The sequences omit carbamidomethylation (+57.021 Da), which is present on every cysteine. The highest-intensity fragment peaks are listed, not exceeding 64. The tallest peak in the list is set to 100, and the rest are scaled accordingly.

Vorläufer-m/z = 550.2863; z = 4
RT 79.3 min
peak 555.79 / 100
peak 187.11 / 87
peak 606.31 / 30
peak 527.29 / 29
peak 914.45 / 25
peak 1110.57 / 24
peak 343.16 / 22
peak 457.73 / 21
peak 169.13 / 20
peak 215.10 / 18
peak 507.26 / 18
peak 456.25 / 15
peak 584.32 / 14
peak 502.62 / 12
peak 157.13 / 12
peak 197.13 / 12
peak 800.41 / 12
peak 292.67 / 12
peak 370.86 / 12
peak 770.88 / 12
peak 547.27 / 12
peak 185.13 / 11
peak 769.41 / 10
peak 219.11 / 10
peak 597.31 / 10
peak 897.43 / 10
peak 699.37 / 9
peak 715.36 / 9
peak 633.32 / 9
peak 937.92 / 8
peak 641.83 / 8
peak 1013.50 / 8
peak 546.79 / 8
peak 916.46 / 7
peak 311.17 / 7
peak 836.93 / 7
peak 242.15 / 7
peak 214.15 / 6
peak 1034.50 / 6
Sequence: DVQLALEFATPVNTDGRHSK (high, 99%)
Mods: none
Elemental formula: C95H152N28O32
Mass error: +1.5 ppm
Intensity explained: 92%
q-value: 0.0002
Protein match: Vitellogenin (RvY_01073-1, A0A1D1UL42)
Position in protein: 761-780
Observed mass: 2197.116 Da
What each peak is:
peak 555.79 / 100 "y10++"
peak 187.11 / 87 "a2"
peak 606.31 / 30 "y11++"
peak 527.29 / 29 "b5"
peak 914.45 / 25 "y8"
peak 1110.57 / 24 "y10"
peak 343.16 / 22 "b3"
peak 457.73 / 21 "y8++"
peak 169.13 / 20 "internal PV-CO"
peak 215.10 / 18 "b2"
peak 507.26 / 18 "y9++"
peak 456.25 / 15 "b4"
peak 584.32 / 14 "y5"
peak 502.62 / 12 "?"
peak 157.13 / 12 "internal LA-CO"
peak 197.13 / 12 "internal PV"
peak 800.41 / 12 "y7"
peak 292.67 / 12 "y5++"
peak 370.86 / 12 "y10+++"
peak 770.88 / 12 "y14-H2O++"
peak 547.27 / 12 "y10-NH3++"
peak 185.13 / 11 "internal LA"
peak 769.41 / 10 "b7"
peak 219.11 / 10 "internal FA"
peak 597.31 / 10 "y11-H2O++"
peak 897.43 / 10 "y8-NH3"
peak 699.37 / 9 "?"
peak 715.36 / 9 "y13++"
peak 633.32 / 9 "y12-NH3++"
peak 937.92 / 8 "?"
peak 641.83 / 8 "y12++"
peak 1013.50 / 8 "y9"
peak 546.79 / 8 "y10-H2O++"
peak 916.46 / 7 "b8"
peak 311.17 / 7 "?"
peak 836.93 / 7 "?"
peak 242.15 / 7 "internal QL"
peak 214.15 / 6 "internal QL-CO"
peak 1034.50 / 6 "?"

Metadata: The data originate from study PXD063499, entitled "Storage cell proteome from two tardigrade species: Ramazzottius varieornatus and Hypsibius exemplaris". Species in the dataset: Ramazzottius varieornatus and Hypsibius exemplaris. Sample conditions: material: storage cells; treatment: starved 48 h. Proteolysis was carried out with trypsin. MS2 spectra: HCD, acquired on Orbitrap Exploris 480.